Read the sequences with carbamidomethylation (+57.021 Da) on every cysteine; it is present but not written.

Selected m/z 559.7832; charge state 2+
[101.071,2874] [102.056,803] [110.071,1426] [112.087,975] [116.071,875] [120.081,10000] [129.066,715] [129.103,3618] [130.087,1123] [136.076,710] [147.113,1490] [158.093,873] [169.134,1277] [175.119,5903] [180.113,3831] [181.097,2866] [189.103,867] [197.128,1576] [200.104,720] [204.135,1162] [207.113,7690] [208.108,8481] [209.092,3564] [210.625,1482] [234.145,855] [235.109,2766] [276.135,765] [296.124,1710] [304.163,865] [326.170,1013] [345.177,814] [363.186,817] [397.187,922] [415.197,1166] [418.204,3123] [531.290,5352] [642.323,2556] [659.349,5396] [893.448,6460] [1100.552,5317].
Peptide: QPSFQLNER
Match probability: 99%
Chemical formula: C48H75N15O16; Monoisotopic mass: 1117.5516 Da; Precursor error: +0.2 ppm; Bonds covered: 6 of 8; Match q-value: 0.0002; Neutral mass: 1117.552 Da; Order not shown by the fragments: Q1-P2, S3-F4
Peak annotations:
[101.071,2874] [a1] [102.056,803] [Imm-E] [110.071,1426] [n/a] [112.087,975] [Imm-R-17] [116.071,875] [n/a] [120.081,10000] [Imm-F] [129.066,715] [n/a] [129.103,3618] [n/a] [130.087,1123] [n/a] [136.076,710] [n/a] [147.113,1490] [n/a] [158.093,873] [y1-17] [169.134,1277] [n/a] [175.119,5903] [y1] [180.113,3831] [n/a] [181.097,2866] [n/a] [189.103,867] [n/a] [197.128,1576] [n/a] [200.104,720] [n/a] [204.135,1162] [n/a] [207.113,7690] [internal SF-28] [208.108,8481] [b2-18] [209.092,3564] [b2-17] [210.625,1482] [n/a] [234.145,855] [n/a] [235.109,2766] [internal SF] [276.135,765] [internal FQ] [296.124,1710] [b3-17] [304.163,865] [y2] [326.170,1013] [n/a] [345.177,814] [n/a] [363.186,817] [n/a] [397.187,922] [n/a] [415.197,1166] [n/a] [418.204,3123] [y3] [531.290,5352] [y4] [642.323,2556] [y5-17] [659.349,5396] [y5] [893.448,6460] [y7] [1100.552,5317] [n/a].

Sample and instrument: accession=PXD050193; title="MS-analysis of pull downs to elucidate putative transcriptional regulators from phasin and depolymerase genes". The sample originates from Cupriavidus necator H16. Enzymatic digestion was performed using trypsin. Instrument for these spectra: Q Exactive HF. The software merged each recognised isotope cluster into one peak at charge 1.